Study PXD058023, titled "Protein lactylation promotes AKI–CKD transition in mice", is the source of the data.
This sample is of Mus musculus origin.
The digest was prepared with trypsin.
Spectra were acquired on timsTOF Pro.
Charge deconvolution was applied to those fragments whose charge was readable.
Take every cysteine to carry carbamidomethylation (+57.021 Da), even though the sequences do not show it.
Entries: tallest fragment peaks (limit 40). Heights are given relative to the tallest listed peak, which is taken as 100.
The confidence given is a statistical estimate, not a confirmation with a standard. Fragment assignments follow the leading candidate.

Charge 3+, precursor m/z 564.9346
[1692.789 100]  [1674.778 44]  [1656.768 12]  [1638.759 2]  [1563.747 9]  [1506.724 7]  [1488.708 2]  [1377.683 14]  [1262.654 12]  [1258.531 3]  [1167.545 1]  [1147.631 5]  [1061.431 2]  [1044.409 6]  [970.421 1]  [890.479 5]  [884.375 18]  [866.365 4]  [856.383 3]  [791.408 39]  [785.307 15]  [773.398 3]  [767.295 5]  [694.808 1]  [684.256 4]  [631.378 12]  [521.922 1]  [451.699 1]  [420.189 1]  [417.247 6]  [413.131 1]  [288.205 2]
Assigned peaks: 288.205 -> y2 | 417.247 -> y3 | 631.378 -> y4 | 791.408 -> y5 | 890.479 -> y6 | 1147.631 -> y8 | 1262.654 -> y9 | 1377.683 -> y10 | 1506.724 -> y11 | 1563.747 -> y12 | 521.922 -> y12³⁺ | 451.699 -> b8²⁺ | 773.398 -> y5-H2O | 1488.708 -> y11-H2O | 413.131 -> b4-H2O | 684.256 -> b6-H2O | 785.307 -> b7-H2O | 884.375 -> b8-H2O | 1044.409 -> b9-H2O | 1258.531 -> b10-H2O | 1692.789 -> prec
Sequence: EGEDDRTVCK(+86.04)EIR, probability 90%
PTMs: hydroxyisobutyrylation on K10 | Monoisotopic mass: 1691.7785 Da | Intensity explained: 77% | Bond coverage: 10 of 12 | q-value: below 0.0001 | Taxon: Mus musculus | Measured neutral mass: 1691.782 Da